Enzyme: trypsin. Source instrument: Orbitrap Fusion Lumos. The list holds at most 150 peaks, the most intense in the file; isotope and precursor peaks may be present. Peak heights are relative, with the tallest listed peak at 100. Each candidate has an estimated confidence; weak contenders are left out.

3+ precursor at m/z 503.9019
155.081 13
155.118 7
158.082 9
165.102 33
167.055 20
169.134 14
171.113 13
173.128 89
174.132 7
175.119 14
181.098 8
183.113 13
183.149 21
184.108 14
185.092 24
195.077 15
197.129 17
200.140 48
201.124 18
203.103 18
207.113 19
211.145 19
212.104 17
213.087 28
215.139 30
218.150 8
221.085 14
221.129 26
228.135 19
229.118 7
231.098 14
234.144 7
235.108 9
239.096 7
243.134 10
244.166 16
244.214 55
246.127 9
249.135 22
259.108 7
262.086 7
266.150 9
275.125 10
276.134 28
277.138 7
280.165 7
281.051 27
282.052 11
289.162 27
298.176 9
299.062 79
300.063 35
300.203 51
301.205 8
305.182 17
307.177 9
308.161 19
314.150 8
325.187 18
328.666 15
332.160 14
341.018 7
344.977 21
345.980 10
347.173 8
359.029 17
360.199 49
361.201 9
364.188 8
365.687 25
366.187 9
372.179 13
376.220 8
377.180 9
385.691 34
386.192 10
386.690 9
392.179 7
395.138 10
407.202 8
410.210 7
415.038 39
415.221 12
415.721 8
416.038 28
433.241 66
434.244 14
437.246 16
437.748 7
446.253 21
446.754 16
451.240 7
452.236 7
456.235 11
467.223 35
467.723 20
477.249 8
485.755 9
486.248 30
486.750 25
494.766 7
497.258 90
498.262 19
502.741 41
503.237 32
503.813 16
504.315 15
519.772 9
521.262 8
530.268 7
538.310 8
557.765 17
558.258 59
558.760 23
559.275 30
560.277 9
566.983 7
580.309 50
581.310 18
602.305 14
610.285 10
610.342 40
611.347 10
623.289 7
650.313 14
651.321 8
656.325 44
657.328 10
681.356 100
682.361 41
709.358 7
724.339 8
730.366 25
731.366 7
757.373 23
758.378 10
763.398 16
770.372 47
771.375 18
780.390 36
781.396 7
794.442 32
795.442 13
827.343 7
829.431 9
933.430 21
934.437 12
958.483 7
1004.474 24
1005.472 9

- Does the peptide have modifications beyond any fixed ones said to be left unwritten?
  Yes, the peptide is modified: carbamidomethylation on C7.

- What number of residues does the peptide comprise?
  13 residues long.

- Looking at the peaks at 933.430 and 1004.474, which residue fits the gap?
  gap=71.044; residue=alanine (A); residue mass=71.037

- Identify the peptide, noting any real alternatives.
  ETFQAYC[+57.0215]IHAGGR (high, 99%)

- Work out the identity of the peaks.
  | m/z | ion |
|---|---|
| 175.12 | y1 |
| 203.10 | a2 |
| 213.09 | b2-18 |
| 231.10 | b2 |
| 249.14 | y5(2+) |
| 289.16 | y3 |
| 347.17 | internal FQA |
| 360.20 | y4 |
| 361.20 | y4 13C |
| 377.18 | y7-17(2+) |
| 385.69 | y7(2+) |
| 386.19 | y7(2+) 13C |
| 386.69 | y7(2+) 13C2 |
| 395.14 | internal AYC[+57.0215] |
| 467.22 | y8(2+) |
| 467.72 | y8(2+) 13C |
| 497.26 | y5 |
| 498.26 | y5 13C |
| 558.26 | y10-17(2+) |
| 558.76 | y10-17(2+) 13C |
| 610.34 | y6 |
| 611.35 | y6 13C |
| 770.37 | y7 |
| 771.38 | y7 13C |
| 933.43 | y8 |
| 934.44 | y8 13C |
| 1004.47 | y9 |
| 1005.47 | y9 13C |

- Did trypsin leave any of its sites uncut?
  It has none.

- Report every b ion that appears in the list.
  b2.

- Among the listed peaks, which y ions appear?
  y1, y3, y4, y5, y6, y7, y8 and y9.